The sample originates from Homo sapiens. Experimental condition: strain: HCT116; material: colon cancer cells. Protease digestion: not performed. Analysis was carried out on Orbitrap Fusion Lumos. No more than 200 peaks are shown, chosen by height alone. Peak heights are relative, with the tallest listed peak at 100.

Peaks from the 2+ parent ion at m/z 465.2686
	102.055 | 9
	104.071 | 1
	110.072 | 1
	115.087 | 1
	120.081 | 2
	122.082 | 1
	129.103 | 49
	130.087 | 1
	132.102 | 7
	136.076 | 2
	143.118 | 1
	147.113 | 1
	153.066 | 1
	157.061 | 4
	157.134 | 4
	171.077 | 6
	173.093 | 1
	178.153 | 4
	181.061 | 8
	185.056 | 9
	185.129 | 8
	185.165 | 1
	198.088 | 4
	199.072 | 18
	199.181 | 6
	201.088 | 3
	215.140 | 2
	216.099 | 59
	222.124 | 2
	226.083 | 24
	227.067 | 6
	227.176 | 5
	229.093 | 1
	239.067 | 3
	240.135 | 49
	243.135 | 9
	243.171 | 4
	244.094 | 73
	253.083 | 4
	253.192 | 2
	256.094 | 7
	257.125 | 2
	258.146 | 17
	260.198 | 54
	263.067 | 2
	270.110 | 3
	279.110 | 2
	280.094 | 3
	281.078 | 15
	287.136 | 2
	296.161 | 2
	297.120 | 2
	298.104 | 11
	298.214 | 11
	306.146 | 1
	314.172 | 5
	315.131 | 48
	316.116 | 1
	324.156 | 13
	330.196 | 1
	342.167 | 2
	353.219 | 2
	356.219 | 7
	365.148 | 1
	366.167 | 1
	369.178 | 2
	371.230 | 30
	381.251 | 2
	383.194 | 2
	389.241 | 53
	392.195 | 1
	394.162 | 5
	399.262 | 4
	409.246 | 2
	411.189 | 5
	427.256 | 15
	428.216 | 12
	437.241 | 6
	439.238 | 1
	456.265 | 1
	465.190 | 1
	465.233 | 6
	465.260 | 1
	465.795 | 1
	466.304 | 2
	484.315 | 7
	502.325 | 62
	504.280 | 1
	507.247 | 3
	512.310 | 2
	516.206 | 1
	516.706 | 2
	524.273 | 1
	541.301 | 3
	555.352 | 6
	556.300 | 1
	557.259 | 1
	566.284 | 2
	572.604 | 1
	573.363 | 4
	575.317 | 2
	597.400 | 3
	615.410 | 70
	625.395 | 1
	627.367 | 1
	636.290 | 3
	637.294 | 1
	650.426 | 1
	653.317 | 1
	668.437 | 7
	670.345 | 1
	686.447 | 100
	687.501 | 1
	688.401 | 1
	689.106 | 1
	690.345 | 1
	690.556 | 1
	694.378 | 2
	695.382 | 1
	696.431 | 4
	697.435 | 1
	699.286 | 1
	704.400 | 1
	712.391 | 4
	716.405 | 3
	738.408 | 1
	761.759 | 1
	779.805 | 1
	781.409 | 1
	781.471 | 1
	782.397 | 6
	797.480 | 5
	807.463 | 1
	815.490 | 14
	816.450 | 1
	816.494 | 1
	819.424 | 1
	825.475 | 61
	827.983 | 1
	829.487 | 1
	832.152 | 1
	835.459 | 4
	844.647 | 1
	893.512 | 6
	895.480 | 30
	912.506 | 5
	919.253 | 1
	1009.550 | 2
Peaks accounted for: 132.102 -> y1 +L, 260.198 -> y2 +K, 389.241 -> y3 +E, 502.325 -> y4 +I, 615.410 -> y5 +L, 686.447 -> y6 +A, 815.490 -> y7 +E, 244.094 -> b2 +NE, 315.131 -> b3 +A, 428.216 -> b4 +L, 541.301 -> b5 +I, 670.345 -> b6 +E, 243.171 -> y2-NH3, 371.230 -> y3-H2O, 484.315 -> y4-H2O, 597.400 -> y5-H2O, 668.437 -> y6-H2O, 797.480 -> y7-H2O, 226.083 -> b2-H2O, 227.067 -> b2-NH3, 297.120 -> b3-H2O, 298.104 -> b3-NH3, 411.189 -> b4-NH3, 524.273 -> b5-NH3, 653.317 -> b6-NH3, 781.409 -> b7-NH3, 216.099 -> a2, 287.136 -> a3, 456.265 -> precursor-H2O^2, 157.134 -> internal AL-CO, 173.093 -> internal EA-CO, 185.129 -> internal AL, 199.181 -> internal LI-CO, 201.088 -> internal EA, 215.140 -> internal IE-CO, 227.176 -> internal LI, 240.135 -> internal EK-H2O, 243.135 -> internal IE, 258.146 -> internal EK, 296.161 -> internal EAL-H2O, 298.214 -> internal ALI, 314.172 -> internal EAL, 356.219 -> internal LIE, 427.256 -> internal EALI, 102.055 -> imm(E), 816.494 -> y7 13C
Candidates, best first:
* NEALIEKL: 0.99
Formula: C41H72N10O14
Monoisotopic mass: 928.5229 Da
Error: -0.3 ppm
Cleavages seen: 7 of 7
Precursor neutral mass: 928.523 Da